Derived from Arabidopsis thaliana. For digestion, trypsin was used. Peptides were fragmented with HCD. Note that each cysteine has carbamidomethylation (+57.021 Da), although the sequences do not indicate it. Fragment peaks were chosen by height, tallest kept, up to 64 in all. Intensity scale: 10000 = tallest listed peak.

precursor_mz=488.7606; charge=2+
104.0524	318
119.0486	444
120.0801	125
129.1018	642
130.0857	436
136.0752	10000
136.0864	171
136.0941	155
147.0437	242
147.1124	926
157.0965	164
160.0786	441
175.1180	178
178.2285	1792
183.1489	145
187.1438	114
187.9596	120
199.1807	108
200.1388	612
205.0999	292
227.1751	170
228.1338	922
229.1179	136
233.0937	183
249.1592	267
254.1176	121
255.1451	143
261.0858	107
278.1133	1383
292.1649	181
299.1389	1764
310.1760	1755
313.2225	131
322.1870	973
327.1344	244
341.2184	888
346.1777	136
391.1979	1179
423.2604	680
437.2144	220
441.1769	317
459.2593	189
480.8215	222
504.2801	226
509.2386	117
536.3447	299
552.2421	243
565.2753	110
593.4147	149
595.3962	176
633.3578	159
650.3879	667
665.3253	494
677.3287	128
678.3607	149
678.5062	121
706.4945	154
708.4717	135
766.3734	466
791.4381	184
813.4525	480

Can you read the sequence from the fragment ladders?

From precursor m/z 488.7606 and charge 2+, the neutral mass comes to 975.507 Da.

Beginning at water plus a proton (19.018), read the y ions from the C-terminus:
y1 147.1124: +128.0946 = K
y2 310.1760: +163.0636 = Y
y3 423.2604: +113.0844 = L/I
y4 536.3447: +113.0843 = L/I
y5 650.3879: +114.0432 = N
y6 813.4525: +163.0646 = Y
Spacing between the final y ion and MH+: 163.06 = Y

Start at 1.007 (a proton) and follow the b series from the N-terminus:
b2 327.1344: +326.1271 = perhaps Y + Y
b3 441.1769: +114.0425 = N

Calculated mass 975.507 Da; matched peptide YYNLLYK. Telling L from I takes more than these masses.

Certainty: 99%
Labelled peaks: 129.1018 [y_1-18], 130.0857 [y_1-17], 136.0752 [immonium Y], 147.1124 [y_1], 199.1807 [int LL-28], 200.1388 [int NL-28], 227.1751 [int LL], 228.1338 [int NL], 278.1133 [int YN], 292.1649 [y_2-18], 299.1389 [a_2], 310.1760 [y_2], 327.1344 [b_2], 341.2184 [int NLL], 391.1979 [int YNL], 423.2604 [y_3], 441.1769 [b_3], 504.2801 [int YNLL], 536.3447 [y_4], 633.3578 [y_5-17], 650.3879 [y_5], 813.4525 [y_6]